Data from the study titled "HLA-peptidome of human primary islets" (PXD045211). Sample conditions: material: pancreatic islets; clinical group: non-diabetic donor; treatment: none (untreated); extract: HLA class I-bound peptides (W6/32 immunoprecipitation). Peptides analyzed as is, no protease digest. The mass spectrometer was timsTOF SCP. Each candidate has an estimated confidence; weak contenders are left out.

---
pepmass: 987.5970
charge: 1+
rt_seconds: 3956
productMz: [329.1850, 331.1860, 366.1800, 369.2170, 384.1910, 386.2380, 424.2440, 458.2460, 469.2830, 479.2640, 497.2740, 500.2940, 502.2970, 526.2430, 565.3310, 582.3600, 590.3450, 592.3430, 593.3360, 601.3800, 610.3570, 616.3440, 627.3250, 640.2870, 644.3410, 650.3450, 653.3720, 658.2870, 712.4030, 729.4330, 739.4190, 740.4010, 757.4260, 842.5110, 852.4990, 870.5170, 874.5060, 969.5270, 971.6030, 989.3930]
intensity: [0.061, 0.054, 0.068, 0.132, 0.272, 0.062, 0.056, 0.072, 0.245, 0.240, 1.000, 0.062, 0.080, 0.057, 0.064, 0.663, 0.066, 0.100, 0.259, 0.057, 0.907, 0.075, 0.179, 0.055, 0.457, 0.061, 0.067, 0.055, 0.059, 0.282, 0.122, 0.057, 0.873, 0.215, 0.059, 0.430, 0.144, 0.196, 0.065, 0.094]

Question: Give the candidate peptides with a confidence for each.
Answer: {"LPASQIFIV": 0.99}

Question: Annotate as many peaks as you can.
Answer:
874.5060 y8
369.2170 b4
497.2740 b5
610.3570 b6
757.4260 b7
870.5170 b8
479.2640 b5-H2O
592.3430 b6-H2O
593.3360 b6-NH3
739.4190 b7-H2O
740.4010 b7-NH3
852.4990 b8-H2O
469.2830 a5
582.3600 a6
729.4330 a7
842.5110 a8
329.1850 SQI internal
384.1910 PASQ internal
502.2970 QIFI internal
644.3410 PASQIF internal

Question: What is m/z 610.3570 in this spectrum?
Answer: m/z 610.3570 = b6; the first 6 residues (LPASQI), charge 1+.

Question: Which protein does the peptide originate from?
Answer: Membrane-associated phosphatidylinositol transfer protein 3 (PITPNM3, Q9BZ71), residues 853 to 861.